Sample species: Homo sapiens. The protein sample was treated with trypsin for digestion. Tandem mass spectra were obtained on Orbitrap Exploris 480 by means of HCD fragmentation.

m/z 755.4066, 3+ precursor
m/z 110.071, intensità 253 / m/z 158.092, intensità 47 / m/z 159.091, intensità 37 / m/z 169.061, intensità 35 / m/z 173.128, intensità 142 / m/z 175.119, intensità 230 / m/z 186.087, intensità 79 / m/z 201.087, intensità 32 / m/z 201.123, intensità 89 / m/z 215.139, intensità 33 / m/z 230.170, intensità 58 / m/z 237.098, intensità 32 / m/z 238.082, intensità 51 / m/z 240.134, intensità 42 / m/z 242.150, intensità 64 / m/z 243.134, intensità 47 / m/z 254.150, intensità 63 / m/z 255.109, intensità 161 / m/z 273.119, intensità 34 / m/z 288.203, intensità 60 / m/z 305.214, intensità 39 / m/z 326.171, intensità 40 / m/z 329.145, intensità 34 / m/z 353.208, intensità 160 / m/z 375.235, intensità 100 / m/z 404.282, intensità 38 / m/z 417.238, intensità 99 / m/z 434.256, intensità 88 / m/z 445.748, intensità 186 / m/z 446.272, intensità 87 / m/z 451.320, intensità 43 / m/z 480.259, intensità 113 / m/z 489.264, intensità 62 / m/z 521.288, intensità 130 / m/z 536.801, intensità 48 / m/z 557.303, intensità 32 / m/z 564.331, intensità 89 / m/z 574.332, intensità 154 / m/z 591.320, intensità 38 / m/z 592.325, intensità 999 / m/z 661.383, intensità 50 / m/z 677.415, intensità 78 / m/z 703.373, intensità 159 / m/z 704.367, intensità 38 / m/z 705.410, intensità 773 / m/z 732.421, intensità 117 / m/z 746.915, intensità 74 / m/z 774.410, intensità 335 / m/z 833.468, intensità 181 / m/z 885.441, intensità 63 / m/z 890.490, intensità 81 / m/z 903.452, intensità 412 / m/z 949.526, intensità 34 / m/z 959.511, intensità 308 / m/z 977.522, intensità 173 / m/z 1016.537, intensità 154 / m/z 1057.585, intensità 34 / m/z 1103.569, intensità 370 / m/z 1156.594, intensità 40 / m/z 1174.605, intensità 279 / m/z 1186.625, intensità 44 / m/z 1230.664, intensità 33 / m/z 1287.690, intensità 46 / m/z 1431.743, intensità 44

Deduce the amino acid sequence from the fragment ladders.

Precursor at m/z 755.4066 and 3+, hence neutral mass 2263.198 Da.

With water plus a proton (19.018) as the starting point, the y ladder from the C-terminus reads:
y1 175.119: +156.101 = R
y2 288.203: +113.084 = L/I
y3 375.235: +87.032 = S
y4 446.272: +71.037 = A
y5 574.332: +128.060 = Q
y6 703.373: +129.041 = E
y7 774.410: +71.037 = A
y8 903.452: +129.042 = E
y9 1016.537: +113.085 = L/I
y10 1103.569: +87.032 = S
y11 1174.605: +71.036 = A
y12 1287.690: +113.085 = L/I
y14 1431.743: +144.053 = tentatively G + S, order unknown
From the end of the y ladder to the whole peptide (MH+): 832.46 = a stretch that the mass alone does not identify

The b series is read from the N-terminus and starts from a proton (1.007):
b1 434.256: +433.249 = E with the terminal +304.21
b2 521.288: +87.032 = S
b3 592.325: +71.037 = A
b4 705.410: +113.085 = L/I
b5 833.468: +128.058 = Q
b6 890.490: +57.022 = G
b7 977.522: +87.032 = S

matched_peptide = (tmtpro)-ESAIQGSLASLEAEQASIR; calculated_mass = 2263.198 Da. Caveat: nothing in these steps tells L from I.

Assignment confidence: secure, 99%
Fragment ions:
* 175.12 = y1
* 288.20 = y2
* 375.24 = y3
* 446.27 = y4
* 574.33 = y5
* 703.37 = y6
* 774.41 = y7
* 903.45 = y8
* 1016.54 = y9
* 1103.57 = y10
* 1174.61 = y11
* 1287.69 = y12
* 1431.74 = y14
* 434.26 = b1
* 521.29 = b2
* 592.33 = b3
* 705.41 = b4
* 833.47 = b5
* 890.49 = b6
* 977.52 = b7
* 158.09 = y1-NH3
* 557.30 = y5-NH3
* 885.44 = y8-H2O
* 1156.59 = y11-H2O
* 959.51 = b7-H2O
* 1230.66 = b10-H2O
* 564.33 = a3
* 677.42 = a4
* 949.53 = a7
* 173.13 = internal SL-CO
* 186.09 = internal QG
* 201.09 = internal EA
* 201.12 = internal SL
* 215.14 = internal LE-CO
* 242.15 = internal IQ
* 243.13 = internal LE
* 255.11 = internal QGS-H2O
* 273.12 = internal QGS
* 329.15 = internal AEQ
* 305.21 = intact tag